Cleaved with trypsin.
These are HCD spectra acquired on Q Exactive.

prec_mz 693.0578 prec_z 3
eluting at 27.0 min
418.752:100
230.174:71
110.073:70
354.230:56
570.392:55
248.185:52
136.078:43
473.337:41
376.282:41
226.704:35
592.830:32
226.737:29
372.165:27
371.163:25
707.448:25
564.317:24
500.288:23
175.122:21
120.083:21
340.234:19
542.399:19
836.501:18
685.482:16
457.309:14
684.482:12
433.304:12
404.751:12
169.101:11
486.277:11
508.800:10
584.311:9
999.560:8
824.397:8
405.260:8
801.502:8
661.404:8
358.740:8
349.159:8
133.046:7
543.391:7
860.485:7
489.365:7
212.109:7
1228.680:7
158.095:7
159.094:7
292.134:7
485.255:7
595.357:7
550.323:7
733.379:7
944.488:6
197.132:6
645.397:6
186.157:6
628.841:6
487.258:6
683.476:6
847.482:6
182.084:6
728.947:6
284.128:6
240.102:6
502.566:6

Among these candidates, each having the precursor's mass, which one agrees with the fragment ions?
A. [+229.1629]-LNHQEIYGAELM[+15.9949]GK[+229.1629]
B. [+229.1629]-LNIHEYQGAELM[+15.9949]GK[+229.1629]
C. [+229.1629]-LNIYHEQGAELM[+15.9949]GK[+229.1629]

B = [+229.1629]-LNIHEYQGAELM[+15.9949]GK[+229.1629].

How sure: 0.99
Explained peaks: 418.75 -> b5++, 230.17 -> tag ion, 110.07 -> imm H, 354.23 -> b4++, 570.39 -> b3, 136.08 -> imm Y, 376.28 -> y1, 592.83 -> b8++, 707.45 -> b4, 564.32 -> b7++, 500.29 -> b6++, 542.40 -> a3, 836.50 -> b5, 457.31 -> b2, 433.30 -> y2, 584.31 -> b8-NH3++, 999.56 -> b6, 349.16 -> internal YQG, 292.13 -> internal YQ